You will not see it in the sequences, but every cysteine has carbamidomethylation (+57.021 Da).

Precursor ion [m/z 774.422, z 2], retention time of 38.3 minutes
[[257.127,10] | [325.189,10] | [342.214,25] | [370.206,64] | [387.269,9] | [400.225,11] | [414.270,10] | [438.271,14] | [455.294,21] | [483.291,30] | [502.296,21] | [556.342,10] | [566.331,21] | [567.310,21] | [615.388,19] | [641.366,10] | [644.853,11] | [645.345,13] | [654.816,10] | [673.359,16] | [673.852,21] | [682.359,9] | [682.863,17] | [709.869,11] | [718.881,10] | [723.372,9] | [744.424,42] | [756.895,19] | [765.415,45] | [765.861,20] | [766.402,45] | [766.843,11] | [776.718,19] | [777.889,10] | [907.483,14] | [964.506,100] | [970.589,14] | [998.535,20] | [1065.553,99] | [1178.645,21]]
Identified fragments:
  342.214 a4
  370.206 b4
  387.269 y3
  455.294 a5
  483.291 b5
  502.296 y4
  566.331 b6-H2O
  567.310 b6-NH3
  615.388 y5
  641.366 b7
  644.853 y11-H2O++
  645.345 y11-NH3++
  673.359 y12-H2O++
  673.852 y12-NH3++
  682.359 y12++
  744.424 y6
  765.415 parent-H2O++
  907.483 y7
  964.506 y8
  1065.553 y9
  1178.645 y10
Assignment: LAGQLTGYELDVIR - very strong
Modifications: none
Formula: C69H114N18O22
Explained intensity: 69%
Bonds covered: 9 of 13

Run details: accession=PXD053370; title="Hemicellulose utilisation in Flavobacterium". In terms of species, the sample is from Flavobacterium sp. F52. Conditions of this sample: strain: DSM2064 (UW101); material: whole cells; medium: minimal A medium with xyloglucan. The protease here was trypsin. Tandem mass spectra were obtained on Orbitrap Fusion.